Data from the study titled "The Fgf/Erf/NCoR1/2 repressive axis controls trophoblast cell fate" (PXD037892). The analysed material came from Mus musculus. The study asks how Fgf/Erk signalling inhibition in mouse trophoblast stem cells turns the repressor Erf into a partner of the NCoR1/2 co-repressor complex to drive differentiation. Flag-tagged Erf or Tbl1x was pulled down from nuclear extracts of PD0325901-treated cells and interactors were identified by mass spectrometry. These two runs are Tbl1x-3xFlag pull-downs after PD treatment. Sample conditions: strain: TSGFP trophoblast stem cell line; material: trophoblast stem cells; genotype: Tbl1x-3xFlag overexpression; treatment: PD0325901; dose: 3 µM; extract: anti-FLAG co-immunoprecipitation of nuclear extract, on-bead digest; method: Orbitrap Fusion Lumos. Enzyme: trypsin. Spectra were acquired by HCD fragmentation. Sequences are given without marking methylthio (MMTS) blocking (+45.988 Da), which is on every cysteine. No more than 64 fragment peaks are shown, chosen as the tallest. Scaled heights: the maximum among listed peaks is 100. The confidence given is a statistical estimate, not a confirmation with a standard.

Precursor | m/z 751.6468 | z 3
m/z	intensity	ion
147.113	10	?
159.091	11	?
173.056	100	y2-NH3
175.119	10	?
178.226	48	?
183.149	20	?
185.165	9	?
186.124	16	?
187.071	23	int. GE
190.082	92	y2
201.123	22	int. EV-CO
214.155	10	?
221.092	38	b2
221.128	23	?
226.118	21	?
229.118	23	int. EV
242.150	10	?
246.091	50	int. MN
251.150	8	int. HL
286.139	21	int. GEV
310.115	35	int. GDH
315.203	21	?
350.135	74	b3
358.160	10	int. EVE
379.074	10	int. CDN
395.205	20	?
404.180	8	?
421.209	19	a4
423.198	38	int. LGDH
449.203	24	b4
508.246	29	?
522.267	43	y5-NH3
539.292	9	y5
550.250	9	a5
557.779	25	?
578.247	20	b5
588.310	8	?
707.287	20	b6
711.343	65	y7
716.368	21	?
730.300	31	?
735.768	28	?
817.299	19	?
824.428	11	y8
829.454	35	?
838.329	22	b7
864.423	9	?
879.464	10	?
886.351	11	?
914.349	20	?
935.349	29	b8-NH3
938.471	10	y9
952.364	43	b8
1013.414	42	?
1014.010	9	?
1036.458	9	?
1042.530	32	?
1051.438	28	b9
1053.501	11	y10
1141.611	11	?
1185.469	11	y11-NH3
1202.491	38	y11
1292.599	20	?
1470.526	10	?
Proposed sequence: YGEVEEMNVCDNLGDHLVGN
Probability: 99%
Alternatives: none
PTMs: only the fixed ones
Molecular formula: C92H141N25O35S3
Monoisotopic mass: 2251.9184 Da
Share of listed intensity explained: 61%
Bonds covered: 14 of 19
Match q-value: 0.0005
Taxon: Mus musculus
Residues whose order the peaks leave open: Y1-G2, G14-D15, H16-V18, G19-N20